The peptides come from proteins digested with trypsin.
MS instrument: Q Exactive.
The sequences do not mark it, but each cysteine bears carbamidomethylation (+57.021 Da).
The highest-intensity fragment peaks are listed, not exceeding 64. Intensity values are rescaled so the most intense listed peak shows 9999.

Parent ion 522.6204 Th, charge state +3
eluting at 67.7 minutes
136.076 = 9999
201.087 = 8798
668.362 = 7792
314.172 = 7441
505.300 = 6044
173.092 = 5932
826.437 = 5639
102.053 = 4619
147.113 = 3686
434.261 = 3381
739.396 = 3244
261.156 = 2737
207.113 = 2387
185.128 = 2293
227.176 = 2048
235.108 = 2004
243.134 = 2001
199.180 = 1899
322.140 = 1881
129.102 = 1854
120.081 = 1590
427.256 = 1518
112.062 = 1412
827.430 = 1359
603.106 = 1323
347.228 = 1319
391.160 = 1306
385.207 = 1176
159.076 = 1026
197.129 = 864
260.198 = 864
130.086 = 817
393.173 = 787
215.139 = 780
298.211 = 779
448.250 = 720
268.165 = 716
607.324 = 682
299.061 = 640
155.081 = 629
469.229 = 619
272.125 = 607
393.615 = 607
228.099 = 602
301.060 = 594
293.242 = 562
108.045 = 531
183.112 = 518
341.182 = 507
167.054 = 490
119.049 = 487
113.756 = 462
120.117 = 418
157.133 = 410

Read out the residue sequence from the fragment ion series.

The neutral mass calculated from the precursor m/z 522.6204 and charge 3+ is 1564.839 Da.

y series, C-terminal residue first, counted from water plus a proton (19.018):
y1 147.113: +128.095 = K
y2 260.198: +113.085 = L/I
y3 347.228: +87.030 = S
y4 434.261: +87.033 = S
y5 505.300: +71.039 = A
y6 668.362: +163.062 = Y
y7 739.396: +71.034 = A
y8 826.437: +87.041 = S
From the last y ion up to MH+: 739.41 = residues left unassigned

The b ladder begins at 1.007 (a proton) and is read from the N-terminus:
b2 201.087: +200.080 = a gap that fits A + E (order open)
b3 314.172: +113.085 = L/I
b4 427.256: +113.084 = L/I

Between the cleavages of b 427.256 and y 826.437, by the precursor mass: 313.16 = residues left unassigned

These singly charged ions give only part of the sequence: [gap 200.080]LL[gap 313.16]SAYASSLK. L stands for leucine or isoleucine, which have the same mass.

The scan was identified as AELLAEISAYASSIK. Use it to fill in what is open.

The gap of 200.080 is AE, calculated 200.080.
The gap of 313.16 is AEI, calculated 313.164.
The whole peptide comes to 1564.835 Da, against 1564.839 measured.

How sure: 99%
Fragment annotation:
y1-H2O	129.102
y1-NH3	130.086
imm Y	136.076
y1	147.113
int LA-CO	157.133
int SA	159.076
a2	173.092
int LA	185.128
int LL-CO	199.180
b2	201.087
int AY-CO	207.113
int EL-CO	215.139
int LL	227.176
int AY	235.108
int EL	243.134
y2	260.198
int LLA	298.211
b3	314.172
int SAY	322.140
y3	347.228
b4	427.256
y4	434.261
y5	505.300
y6	668.362
y7	739.396
y8	826.437